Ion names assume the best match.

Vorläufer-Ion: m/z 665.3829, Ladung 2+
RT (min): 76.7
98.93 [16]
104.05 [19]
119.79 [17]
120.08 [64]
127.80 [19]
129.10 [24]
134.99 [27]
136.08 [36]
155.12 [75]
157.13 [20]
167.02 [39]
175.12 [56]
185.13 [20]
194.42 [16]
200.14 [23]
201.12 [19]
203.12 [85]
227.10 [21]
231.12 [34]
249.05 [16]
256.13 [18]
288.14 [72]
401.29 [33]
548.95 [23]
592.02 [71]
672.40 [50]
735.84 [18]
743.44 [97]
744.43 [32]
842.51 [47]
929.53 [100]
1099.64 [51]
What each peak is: 175.12 (y1 +R), 401.29 (y3 +IL), 672.40 (y6 +GVD), 743.44 (y7 +A), 842.51 (y8 +V), 929.53 (y9 +S), 1099.64 (y11 +GL), 231.12 (b2 +VM), 288.14 (b3 +G), 203.12 (a2), 201.12 (internal LS), 104.05 (imm. M)
Suggested sequence: VMGLSVAGVDILR
Match confidence: 0.99
Chemical formula: C58H104N16O17S | Monoisotopic mass: 1328.7486 Da | Mass error: +2.0 ppm | Share of listed intensity explained: 53% | Residues whose order the peaks leave open: V1-M2, G8-D10

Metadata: Peptides were generated by digestion with trypsin. Spectra from Q Exactive, fragmentation method HCD.